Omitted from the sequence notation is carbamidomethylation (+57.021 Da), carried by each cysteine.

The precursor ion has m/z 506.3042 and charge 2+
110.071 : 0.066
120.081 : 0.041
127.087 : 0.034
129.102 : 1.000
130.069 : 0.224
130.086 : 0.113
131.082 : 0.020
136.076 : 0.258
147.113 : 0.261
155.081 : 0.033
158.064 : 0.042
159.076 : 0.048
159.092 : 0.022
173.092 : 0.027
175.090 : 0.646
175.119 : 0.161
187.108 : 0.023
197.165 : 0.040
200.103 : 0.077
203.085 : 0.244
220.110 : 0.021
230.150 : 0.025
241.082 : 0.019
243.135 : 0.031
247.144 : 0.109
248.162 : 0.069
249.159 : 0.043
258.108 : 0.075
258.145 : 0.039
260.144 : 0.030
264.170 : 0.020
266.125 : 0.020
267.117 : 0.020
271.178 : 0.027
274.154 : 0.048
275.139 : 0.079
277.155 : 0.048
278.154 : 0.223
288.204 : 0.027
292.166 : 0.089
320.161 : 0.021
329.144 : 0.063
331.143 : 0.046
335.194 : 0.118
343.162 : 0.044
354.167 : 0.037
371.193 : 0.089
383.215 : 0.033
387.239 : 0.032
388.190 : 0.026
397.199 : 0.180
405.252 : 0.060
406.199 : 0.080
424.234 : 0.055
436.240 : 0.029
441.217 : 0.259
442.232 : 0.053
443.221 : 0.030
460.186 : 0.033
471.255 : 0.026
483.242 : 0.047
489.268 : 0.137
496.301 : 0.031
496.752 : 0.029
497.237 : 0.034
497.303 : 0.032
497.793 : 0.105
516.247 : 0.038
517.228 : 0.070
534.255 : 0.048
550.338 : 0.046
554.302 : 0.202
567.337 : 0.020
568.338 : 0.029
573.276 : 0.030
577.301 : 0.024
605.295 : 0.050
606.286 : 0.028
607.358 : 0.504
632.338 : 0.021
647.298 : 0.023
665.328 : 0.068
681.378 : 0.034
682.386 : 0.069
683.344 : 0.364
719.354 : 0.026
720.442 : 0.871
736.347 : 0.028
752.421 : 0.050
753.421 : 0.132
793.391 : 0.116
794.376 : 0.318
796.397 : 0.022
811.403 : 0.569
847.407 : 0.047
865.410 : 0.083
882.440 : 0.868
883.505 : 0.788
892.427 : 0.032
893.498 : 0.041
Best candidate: KYIGYVIR
P(correct): 0.99
PTMs: none | Elemental formula: C49H78N12O11 | Calculated monoisotopic mass: 1010.5913 Da | Mass error: +2.5 ppm | Intensity explained: 27% | Backbone bonds with an ion: 6 of 7 | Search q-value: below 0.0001 | Protein: Collagen alpha-3(VI) chain (Col6a3, E9PWQ3) | Position in protein: 2637-2644 | Order not shown by the fragments: Y5-V6
Labelled peaks:
136.076: imm. Y
175.119: y1
264.170: a2
271.178: y2-NH3
274.154: b2-H2O
275.139: b2-NH3
288.204: y2
292.166: b2
320.161: int. GYV
387.239: b3-H2O
405.252: b3
497.237: int. YIGY
497.303: precursor-H2O^2
497.793: precursor-NH3^2
550.338: y4
607.358: y5
720.442: y6
883.505: y7
Likely interfering peptide: MAQELYMK [z=2] - y1 147.113, b2 203.085, y2 278.154, b3 331.143, y3 441.217, b4 460.186, y4 554.302, y5 683.344, y6 811.403, y7 882.440

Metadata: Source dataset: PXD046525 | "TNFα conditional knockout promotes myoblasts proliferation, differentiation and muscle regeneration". The sample derives from Mus musculus. The sample: material: primary myoblasts; genotype: floxed control (Tnf flox); time: 2 days differentiation; extract: nuclear protein fraction. The proteins were cleaved with trypsin. Spectra from Orbitrap Exploris 480, fragmentation method HCD.